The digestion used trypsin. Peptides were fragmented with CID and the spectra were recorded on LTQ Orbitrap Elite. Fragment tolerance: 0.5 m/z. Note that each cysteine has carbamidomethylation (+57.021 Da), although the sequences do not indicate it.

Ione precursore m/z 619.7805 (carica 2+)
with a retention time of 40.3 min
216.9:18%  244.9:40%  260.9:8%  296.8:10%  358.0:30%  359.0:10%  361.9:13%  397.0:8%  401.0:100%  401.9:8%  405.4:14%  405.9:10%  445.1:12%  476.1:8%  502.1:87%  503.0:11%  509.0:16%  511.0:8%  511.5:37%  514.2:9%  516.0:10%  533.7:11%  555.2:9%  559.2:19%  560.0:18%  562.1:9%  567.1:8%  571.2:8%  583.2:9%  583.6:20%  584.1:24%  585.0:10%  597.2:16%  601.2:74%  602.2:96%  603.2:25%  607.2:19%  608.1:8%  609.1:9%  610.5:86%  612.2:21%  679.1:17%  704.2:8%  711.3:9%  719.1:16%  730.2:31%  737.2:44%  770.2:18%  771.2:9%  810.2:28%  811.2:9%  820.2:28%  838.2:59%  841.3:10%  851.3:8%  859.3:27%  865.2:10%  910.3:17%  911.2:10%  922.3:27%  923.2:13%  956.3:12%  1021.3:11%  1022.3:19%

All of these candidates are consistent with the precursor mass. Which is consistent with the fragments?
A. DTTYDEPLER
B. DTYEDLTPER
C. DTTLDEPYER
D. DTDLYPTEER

Select B (DTYEDLTPER).

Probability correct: 0.99
Fragment matches:
- 216.9: b2
- 361.9: b3-H2O
- 401.0: y3
- 401.9: y3 M+1
- 502.1: y4
- 503.0: y4 M+1
- 509.0: b4
- 511.5: y8²⁺
- 562.1: y9²⁺
- 597.2: y5-H2O
- 610.5: precursor-H2O²⁺
- 719.1: b6-H2O
- 730.2: y6
- 737.2: b6
- 820.2: b7-H2O
- 838.2: b7
- 841.3: y7-H2O
- 859.3: y7
- 1022.3: y8